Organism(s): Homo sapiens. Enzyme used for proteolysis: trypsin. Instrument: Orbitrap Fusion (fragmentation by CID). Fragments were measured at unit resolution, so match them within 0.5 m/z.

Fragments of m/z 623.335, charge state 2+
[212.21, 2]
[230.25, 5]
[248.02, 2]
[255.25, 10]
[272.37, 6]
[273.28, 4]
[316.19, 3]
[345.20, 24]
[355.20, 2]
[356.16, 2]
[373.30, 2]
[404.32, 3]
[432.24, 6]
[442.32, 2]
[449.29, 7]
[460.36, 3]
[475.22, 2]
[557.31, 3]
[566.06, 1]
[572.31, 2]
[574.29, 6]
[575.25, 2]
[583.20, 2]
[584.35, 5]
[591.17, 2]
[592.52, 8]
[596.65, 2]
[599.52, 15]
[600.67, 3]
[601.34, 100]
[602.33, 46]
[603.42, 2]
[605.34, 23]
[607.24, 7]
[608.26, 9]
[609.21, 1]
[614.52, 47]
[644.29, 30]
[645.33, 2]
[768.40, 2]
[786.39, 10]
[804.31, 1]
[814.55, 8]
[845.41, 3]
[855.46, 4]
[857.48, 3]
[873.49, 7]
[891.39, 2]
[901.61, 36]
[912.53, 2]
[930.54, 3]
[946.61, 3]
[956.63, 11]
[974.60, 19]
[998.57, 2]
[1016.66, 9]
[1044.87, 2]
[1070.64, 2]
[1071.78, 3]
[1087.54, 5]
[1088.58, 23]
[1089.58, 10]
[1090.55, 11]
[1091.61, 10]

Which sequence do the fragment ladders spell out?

Taking the precursor at m/z 623.335 with its charge of 2+, we get a neutral mass of 1244.655 Da.

y series from the C-terminal end, starting value H2O + H+ (19.018):
y2 272.37: +253.35 = a mass that would fit P + R
y3 373.30: +100.93 = T
y4 460.36: +87.06 = S
y6 644.29: +183.93 = a mass that would fit A + L/I, or P + S
y? 814.55: +170.26 = a mass that would fit A + V, or G + L/I
y? 901.61: +87.06 = S
The whole peptide (MH+) lies 344.05 above the last y ion, matching D with the terminal +229.16

b-ion ladder, read starting at the N-terminus, from a single proton (1.007):
b1 345.20: +344.19 = D with the terminal +229.16
b2 432.24: +87.04 = S
b? 786.39: +354.15 = a gap (residues unknown)
b? 873.49: +87.10 = S
b? 974.60: +101.11 = T
b? 1071.78: +97.18 = P
What remains between the final b ion and the whole peptide (MH+, less water)? 155.87 = R

So far the sequence reads (+229.16)-DS[170.26 Da][183.93 Da]STPR, with masses in place of the unread parts.

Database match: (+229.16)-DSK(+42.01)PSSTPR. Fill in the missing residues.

Gap 170.26 -> K(+42.01) (170.106)
Gap 183.93 -> PS (184.085)
The whole peptide comes to 1244.656 Da, against 1244.655 measured.

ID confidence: very high
Annotated peaks: 272.37: y2, 373.30: y3, 460.36: y4, 644.29: y6, 814.55: y7, 901.61: y8, 345.20: b1, 432.24: b2, 786.39: b5, 873.49: b6, 974.60: b7, 1071.78: b8, 255.25: y2-NH3, 355.20: y3-H2O, 584.35: b3-H2O, 855.46: b6-H2O, 956.63: b7-H2O, 404.32: a2, 574.29: a3, 946.61: a7, 614.52: prec-H2O++, 645.33: y6 isotope